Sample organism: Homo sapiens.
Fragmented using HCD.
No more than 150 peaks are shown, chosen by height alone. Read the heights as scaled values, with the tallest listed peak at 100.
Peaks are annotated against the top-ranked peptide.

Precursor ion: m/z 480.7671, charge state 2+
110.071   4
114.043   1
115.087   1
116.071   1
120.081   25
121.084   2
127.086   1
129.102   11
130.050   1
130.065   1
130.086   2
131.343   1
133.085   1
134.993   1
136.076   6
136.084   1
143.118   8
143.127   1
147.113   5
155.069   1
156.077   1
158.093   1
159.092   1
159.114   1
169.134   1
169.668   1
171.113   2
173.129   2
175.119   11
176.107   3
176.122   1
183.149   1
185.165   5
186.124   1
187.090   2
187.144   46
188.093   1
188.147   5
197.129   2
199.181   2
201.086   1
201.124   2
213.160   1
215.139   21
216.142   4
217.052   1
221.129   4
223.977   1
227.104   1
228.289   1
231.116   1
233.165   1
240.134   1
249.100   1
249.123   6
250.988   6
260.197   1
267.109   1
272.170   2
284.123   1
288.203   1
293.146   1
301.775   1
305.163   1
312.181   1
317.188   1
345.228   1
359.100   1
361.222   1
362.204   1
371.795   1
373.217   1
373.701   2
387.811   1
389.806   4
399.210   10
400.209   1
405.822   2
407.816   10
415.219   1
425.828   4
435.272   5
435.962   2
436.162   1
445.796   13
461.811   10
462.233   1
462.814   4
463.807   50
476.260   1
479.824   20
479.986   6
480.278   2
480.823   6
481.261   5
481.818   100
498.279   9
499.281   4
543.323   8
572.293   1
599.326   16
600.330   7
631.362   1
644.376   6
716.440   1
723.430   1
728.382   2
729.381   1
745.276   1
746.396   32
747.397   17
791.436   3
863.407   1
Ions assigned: 187.144 [a2]; 746.396 [y6]; 120.081 [Imm-F]; 215.139 [b2]; 747.397 [y6 iso1]; 599.326 [y5]; 175.119 [y1]; 399.210 [y3]; 498.279 [y4]; 600.330 [y5 iso1]; 249.123 [int FT]; 188.147 [a2 iso1]; 221.129 [int FT-CO]; 110.071 [Imm-H]; 499.281 [y4 iso1]; 216.142 [b2 iso1]; 373.701 [y6++]; 121.084 [Imm-F iso1]; 173.129 [int TV-CO]; 197.129 [b2-H2O]; 201.124 [int TV]; 728.382 [y6-H2O]; 362.204 [b3]; 729.381 [y6-H2O iso1]; 312.181 [y2]; 400.209 [y3 iso1]; 176.122 [y1 iso1]; 158.093 [y1-NH3]
Putative peptide: TLFTVSHR
Reliability: 99%
Molecular formula: C43H69N13O12; Calculated monoisotopic mass: 959.5189 Da; Precursor error: +0.8 ppm; Protein's organism: Homo sapiens; Measured neutral mass: 959.520 Da